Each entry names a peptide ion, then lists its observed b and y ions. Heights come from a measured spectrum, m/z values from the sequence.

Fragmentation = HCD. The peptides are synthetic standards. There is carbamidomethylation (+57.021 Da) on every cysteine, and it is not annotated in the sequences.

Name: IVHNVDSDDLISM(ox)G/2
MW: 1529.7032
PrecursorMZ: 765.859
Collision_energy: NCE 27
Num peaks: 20
213.160 2 b(2)
223.075 38 y(2)
310.107 100 y(3)
350.219 9 b(3)
423.191 10 y(4)
464.262 8 b(4)
498.225 9 b(9)++
536.275 1 y(5)
554.767 8 b(10)++
563.330 11 b(5)
611.309 2 b(11)++
654.825 6 b(12)++
678.357 9 b(6)
728.343 2 b(13)++
766.329 4 y(7)
880.416 6 b(8)
995.443 35 b(9)
1108.527 63 b(10)
1221.611 55 b(11)
1308.643 9 b(12)

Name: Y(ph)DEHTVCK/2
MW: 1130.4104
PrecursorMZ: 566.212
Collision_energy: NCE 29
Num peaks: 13
147.113 42 y(1)
307.143 100 y(2)
359.064 11 b(2)
387.184 20 y(6)++
406.212 10 y(3)
444.698 18 y(7)++
507.260 61 y(4)
625.165 33 b(4)
644.318 39 y(5)
726.213 14 b(5)
773.361 15 y(6)
825.281 41 b(6)
985.312 48 b(7)

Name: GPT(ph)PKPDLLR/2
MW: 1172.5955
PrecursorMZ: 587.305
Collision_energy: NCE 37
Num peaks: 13
155.081 13 b(2)
175.119 21 y(1)
288.203 3 y(2)
307.187 2 y(5)++
336.096 12 b(3)
371.235 3 y(6)++
401.287 27 y(3)
419.761 10 y(7)++
516.314 4 y(4)
561.243 1 b(5)
613.367 100 y(5)
741.462 9 y(6)
838.515 80 y(7)

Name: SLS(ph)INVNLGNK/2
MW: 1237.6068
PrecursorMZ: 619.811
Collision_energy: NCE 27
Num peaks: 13
147.113 10 y(1)
201.123 40 b(2)
261.156 11 y(2)
318.177 30 y(3)
368.122 8 b(3)
431.261 9 y(4)
545.304 41 y(5)
595.249 5 b(5)
644.373 23 y(6)
758.416 100 y(7)
871.500 19 y(8)
978.466 9 b(9)
1038.498 42 y(9)

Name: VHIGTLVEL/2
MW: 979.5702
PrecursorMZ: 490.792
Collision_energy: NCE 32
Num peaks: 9
132.102 81 y(1)
237.135 40 b(2)
261.145 9 y(2)
350.219 31 b(3)
407.240 7 b(4)
508.288 29 b(5)
621.372 100 b(6)
720.440 51 b(7)
849.483 34 b(8)

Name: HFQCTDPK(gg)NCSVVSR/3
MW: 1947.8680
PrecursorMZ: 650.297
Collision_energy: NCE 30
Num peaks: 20
175.119 4 y(1)
262.151 8 y(2)
285.135 15 b(2)
361.219 10 y(3)
413.193 6 b(3)
460.288 7 y(4)
532.269 3 y(8)++
547.320 21 y(5)
564.748 3 b(8)++
573.224 4 b(4)
580.796 100 y(9)++
674.271 4 b(5)
707.350 26 y(6)
789.298 79 b(6)
821.393 53 y(7)
886.351 2 b(7)
906.412 1 y(14)++
1063.531 5 y(8)
1128.489 2 b(8)
1160.584 6 y(9)

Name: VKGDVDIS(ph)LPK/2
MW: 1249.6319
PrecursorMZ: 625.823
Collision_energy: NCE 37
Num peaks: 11
147.113 19 y(1)
228.171 20 b(2)
244.166 100 y(2)
285.192 4 b(3)
357.250 8 y(3)
400.219 12 b(4)
499.287 3 b(5)
614.314 5 b(6)
637.332 3 y(5)
727.398 2 b(7)
1023.476 4 y(9)

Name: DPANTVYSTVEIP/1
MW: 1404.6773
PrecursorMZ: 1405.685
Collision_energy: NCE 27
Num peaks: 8
499.215 33 b(5)
598.283 100 b(6)
761.346 90 b(7)
848.378 31 b(8)
949.426 19 b(9)
1048.495 21 b(10)
1177.537 92 b(11)
1290.621 34 b(12)

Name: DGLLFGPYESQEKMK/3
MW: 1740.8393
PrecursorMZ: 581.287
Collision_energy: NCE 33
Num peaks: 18
147.113 18 y(1)
173.056 14 b(2)
278.153 15 y(2)
286.140 65 b(3)
399.224 8 b(4)
406.248 12 y(3)
521.747 6 y(8)++
535.291 8 y(4)
570.274 75 y(9)++
598.784 100 y(10)++
663.349 6 y(5)
672.319 56 y(11)++
728.861 17 y(12)++
750.381 38 y(6)
879.424 35 y(7)
1042.487 26 y(8)
1139.540 10 y(9)
1196.562 24 y(10)

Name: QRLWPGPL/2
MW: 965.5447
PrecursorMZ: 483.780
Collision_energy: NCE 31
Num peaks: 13
132.102 14 y(1)
229.155 100 y(2)
285.167 8 b(2)
286.176 15 y(3)
292.669 3 b(4)++
341.195 4 b(5)++
369.706 4 b(6)++
383.229 25 y(4)
398.251 10 b(3)
584.330 62 b(4)
681.383 2 b(5)
682.392 1 y(6)
738.405 100 b(6)

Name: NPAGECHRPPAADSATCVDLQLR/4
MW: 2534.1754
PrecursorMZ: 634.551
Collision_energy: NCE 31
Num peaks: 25
175.119 11 y(1)
212.103 9 b(2)
265.176 2 y(4)++
283.140 5 b(3)
288.203 10 y(2)
416.262 20 y(3)
452.239 6 y(7)++
458.539 1 b(13)+++
469.204 3 b(5)
487.549 5 b(14)+++
502.763 2 y(8)++
529.346 37 y(4)
544.911 5 b(16)+++
594.272 5 b(11)++
629.791 4 b(12)++
644.373 100 y(5)
687.304 16 b(13)++
730.820 28 b(14)++
743.441 48 y(6)
766.339 36 b(15)++
816.863 23 b(16)++
896.878 12 b(17)++
903.472 26 y(7)
922.395 10 b(8)
1003.926 7 b(19)++

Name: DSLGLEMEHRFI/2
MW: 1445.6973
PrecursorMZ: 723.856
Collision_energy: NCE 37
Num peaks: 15
132.102 11 y(1)
203.066 34 b(2)
316.150 18 b(3)
373.172 52 b(4)
435.271 31 y(3)
481.232 7 y(7)++
486.256 5 b(5)
537.774 8 y(8)++
566.284 21 y(9)++
572.330 84 y(4)
701.373 42 y(5)
832.413 71 y(6)
961.456 97 y(7)
1074.540 29 y(8)
1131.562 100 y(9)